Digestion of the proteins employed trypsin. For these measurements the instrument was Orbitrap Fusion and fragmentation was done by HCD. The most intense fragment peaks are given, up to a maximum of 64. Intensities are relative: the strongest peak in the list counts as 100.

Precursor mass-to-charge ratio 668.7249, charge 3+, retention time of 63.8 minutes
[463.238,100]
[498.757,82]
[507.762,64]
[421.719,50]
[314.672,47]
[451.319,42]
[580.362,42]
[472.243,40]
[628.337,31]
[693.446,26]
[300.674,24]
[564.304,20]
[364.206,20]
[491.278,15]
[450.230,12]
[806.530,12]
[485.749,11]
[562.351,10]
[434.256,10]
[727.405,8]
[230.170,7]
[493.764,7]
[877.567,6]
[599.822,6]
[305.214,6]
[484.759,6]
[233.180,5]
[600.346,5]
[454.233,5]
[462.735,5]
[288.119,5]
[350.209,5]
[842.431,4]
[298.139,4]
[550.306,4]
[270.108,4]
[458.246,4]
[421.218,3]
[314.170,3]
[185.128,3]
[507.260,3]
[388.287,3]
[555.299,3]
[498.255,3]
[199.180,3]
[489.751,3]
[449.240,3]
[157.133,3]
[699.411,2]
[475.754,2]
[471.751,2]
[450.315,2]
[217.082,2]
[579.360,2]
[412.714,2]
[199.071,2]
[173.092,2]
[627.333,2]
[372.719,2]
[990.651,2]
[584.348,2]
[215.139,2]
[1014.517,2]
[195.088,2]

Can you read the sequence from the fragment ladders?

The 3+ precursor ion, m/z 668.7249, has neutral mass 2003.153 Da.

y series (read from the C-terminus; start 19.018, water plus a proton):
y1 451.319: +432.301 = K(+304.21)
y2 580.362: +129.043 = E
y3 693.446: +113.084 = L/I
y4 806.530: +113.084 = L/I
y5 877.567: +71.037 = A
y6 990.651: +113.084 = L/I
Spacing between the final y ion and MH+: 1013.51 = a gap, not read here

In the b series, reading runs from the N-terminus and begins at a proton (1.007):
b1 434.256: +433.249 = E with the terminal +304.21
b2 491.278: +57.022 = G
b3 628.337: +137.059 = H
b4 727.405: +99.068 = V
b5 842.431: +115.026 = D
b7 1014.517: +172.086 = perhaps A + T (order unknown)

Combined: [+304.2071]-EGHVD[172.086 Da]LALLEK[+304.2071]. These steps give only the mass of each gap. Read L as L or I.

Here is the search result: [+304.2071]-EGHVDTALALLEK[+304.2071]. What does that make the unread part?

TA accounts for the 172.086 gap (calc. 172.085).
The peptide's calculated mass is 2003.155 Da.

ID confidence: confident, 99%
Interpreted peaks: 451.319 y(1) +K[+304.2071], 580.362 y(2) +E, 693.446 y(3) +L, 806.530 y(4) +L, 877.567 y(5) +A, 990.651 y(6) +L, 434.256 b(1) +[+304.2071]-E, 491.278 b(2) +G, 628.337 b(3) +H, 314.672 b(3)(2+), 727.405 b(4) +V, 364.206 b(4)(2+), 842.431 b(5) +D, 421.719 b(5)(2+), 472.243 b(6)(2+) +T, 1014.517 b(7) +A, 507.762 b(7)(2+), 564.304 b(8)(2+) +L, 599.822 b(9)(2+) +A, 562.351 y(2)-H2O, 412.714 b(5)-H2O(2+), 463.238 b(6)-H2O(2+), 498.757 b(7)-H2O(2+), 555.299 b(8)-H2O(2+), 600.346 a(3), 699.411 a(4), 157.133 internal AL-CO, 173.092 internal TA, 185.128 internal AL, 195.088 internal GH, 199.071 internal DT-H2O, 217.082 internal DT, 270.108 internal DTA-H2O, 288.119 internal DTA, 305.214 cleaved tag